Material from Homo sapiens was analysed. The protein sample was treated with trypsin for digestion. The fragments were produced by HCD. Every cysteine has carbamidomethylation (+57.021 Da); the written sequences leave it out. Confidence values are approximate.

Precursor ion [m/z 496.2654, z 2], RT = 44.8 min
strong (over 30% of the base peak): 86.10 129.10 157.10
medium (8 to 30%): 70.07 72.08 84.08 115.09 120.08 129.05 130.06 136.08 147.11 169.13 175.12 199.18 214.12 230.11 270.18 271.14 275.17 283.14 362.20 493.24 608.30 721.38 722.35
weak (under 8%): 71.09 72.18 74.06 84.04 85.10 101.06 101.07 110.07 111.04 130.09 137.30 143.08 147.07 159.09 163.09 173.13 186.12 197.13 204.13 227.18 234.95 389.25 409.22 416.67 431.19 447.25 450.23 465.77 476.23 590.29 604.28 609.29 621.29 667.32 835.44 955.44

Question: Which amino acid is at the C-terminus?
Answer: Lysine, i.e. K.

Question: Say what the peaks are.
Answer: 74.06 immonium T; 84.04 immonium Q-NH3; 84.08 immonium K-NH3; 86.10 immonium L/I; 101.07 immonium Q; 129.10 a1; 130.09 y1-NH3; 147.11 y1; 157.10 b1; 186.12 y2-H2O; 204.13 y2; 230.11 int TQ; 270.18 b2; 275.17 y3; 362.20 y4; 409.22 y8-H2O++; 493.24 y5; 604.28 y6-NH3; 722.35 y7; 835.44 y8

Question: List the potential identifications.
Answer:
1. (carb)-LLTQMSAGK (0.99)

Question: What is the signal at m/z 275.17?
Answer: The ion y3 gives the peak at m/z 275.17; it corresponds to the last 3 residues (AGK), charge 1+.

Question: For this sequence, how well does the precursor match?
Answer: Against the calculated m/z of 496.2657, the error is -0.6 ppm.

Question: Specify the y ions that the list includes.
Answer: y1, y2, y3, y4, y5, y7 and y8.